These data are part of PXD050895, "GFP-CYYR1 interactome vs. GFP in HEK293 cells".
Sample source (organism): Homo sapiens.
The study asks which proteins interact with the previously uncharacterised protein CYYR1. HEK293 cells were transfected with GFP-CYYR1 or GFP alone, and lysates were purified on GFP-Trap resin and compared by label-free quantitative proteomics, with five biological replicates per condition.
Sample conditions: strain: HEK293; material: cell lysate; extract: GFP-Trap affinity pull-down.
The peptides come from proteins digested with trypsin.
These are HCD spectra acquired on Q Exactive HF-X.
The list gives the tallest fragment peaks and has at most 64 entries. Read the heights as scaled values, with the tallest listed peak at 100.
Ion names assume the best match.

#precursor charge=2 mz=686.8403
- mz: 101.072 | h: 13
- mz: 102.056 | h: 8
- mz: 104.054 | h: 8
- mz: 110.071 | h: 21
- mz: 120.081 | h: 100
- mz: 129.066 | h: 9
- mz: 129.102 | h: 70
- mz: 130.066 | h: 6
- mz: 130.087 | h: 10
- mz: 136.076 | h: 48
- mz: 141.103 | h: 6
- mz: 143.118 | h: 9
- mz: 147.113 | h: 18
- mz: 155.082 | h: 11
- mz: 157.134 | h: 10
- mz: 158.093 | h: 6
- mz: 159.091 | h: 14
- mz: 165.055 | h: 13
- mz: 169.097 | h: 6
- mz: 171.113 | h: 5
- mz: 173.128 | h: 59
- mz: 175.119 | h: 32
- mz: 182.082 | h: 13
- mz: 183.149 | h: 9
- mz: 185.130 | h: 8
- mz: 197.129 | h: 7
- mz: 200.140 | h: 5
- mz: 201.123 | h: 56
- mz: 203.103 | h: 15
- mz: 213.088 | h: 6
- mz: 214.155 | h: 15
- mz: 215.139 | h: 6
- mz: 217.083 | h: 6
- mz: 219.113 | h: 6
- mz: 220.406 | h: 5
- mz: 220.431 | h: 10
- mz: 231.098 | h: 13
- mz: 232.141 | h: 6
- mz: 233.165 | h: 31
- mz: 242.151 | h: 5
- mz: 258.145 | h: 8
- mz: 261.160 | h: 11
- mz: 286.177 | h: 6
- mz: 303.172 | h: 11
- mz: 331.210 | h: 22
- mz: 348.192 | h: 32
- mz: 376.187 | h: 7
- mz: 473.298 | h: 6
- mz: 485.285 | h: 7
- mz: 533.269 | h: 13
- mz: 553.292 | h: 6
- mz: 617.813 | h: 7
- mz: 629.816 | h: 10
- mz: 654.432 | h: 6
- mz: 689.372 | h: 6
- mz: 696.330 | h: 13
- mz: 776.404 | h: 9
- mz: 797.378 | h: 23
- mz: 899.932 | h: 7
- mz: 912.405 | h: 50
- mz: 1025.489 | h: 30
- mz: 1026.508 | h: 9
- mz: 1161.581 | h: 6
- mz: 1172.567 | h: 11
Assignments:
- 120.08: immonium F
- 173.13: a2+
- 201.12: b2+
- 912.41: y8+
- 136.08: immonium Y
- 175.12: y1+
- 348.19: b3+
- 233.17: int(LF-CO)
- 1025.49: y9+
- 797.38: y7+
- 331.21: y3+
- 696.33: y6+
- 533.27: y5+
- 1172.57: y10+
- 261.16: int(LF)
- 376.19: int(FID)
- 232.14: y2+
- 217.08: int(DT)
- 158.09: y1-NH3+
Match: SLFIDTYSDVGR (99%)
Molecular formula: C61H93N15O21
Monoisotopic mass: 1371.6670 Da
Precursor mass error: -0.7 ppm
Matched intensity: 54%
Protein's organism: Homo sapiens
Stretches of unproven order: S1-L2, S8-D9